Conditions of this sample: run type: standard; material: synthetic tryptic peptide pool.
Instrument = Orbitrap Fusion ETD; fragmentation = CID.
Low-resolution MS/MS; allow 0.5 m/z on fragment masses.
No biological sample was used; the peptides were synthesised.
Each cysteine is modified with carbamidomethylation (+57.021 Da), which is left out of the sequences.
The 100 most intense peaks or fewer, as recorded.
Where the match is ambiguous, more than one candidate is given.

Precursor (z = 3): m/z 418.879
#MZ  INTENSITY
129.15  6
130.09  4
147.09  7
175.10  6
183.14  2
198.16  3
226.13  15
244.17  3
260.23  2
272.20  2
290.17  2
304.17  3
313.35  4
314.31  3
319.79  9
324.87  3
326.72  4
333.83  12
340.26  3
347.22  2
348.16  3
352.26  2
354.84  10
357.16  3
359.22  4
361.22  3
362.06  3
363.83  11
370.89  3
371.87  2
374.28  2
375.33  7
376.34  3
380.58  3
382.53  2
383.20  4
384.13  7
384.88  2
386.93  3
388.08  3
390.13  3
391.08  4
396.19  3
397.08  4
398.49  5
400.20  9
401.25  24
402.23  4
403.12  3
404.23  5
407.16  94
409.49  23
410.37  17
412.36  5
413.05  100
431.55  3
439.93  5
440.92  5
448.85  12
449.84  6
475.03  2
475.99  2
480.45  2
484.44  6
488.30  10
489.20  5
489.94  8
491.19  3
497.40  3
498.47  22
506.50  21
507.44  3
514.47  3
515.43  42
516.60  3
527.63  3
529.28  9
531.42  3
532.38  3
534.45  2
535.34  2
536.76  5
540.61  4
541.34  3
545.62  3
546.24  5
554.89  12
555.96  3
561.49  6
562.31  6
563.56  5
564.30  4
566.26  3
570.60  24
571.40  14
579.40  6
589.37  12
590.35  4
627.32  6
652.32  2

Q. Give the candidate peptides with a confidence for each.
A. PQMGDHTEVLK - secure, 99%

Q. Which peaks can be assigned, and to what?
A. 147.09 -> y1 +K; 260.23 -> y2 +L; 488.30 -> y4 +EV; 589.37 -> y5 +T; 363.83 -> y6^2 +H; 515.43 -> y9^2 +MGD; 226.13 -> b2 +PQ; 357.16 -> b3 +M; 529.28 -> b5 +GD; 333.83 -> b6^2 +H; 448.85 -> b8^2 +TE; 498.47 -> b9^2 +V; 554.89 -> b10^2 +L; 354.84 -> y6-18^2; 506.50 -> y9-18^2; 413.05 -> p-18^3; 590.35 -> y5 isotope

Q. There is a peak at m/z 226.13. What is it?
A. m/z: 226.13 | Ion: b2 | Description: the first 2 residues (PQ), charge 1+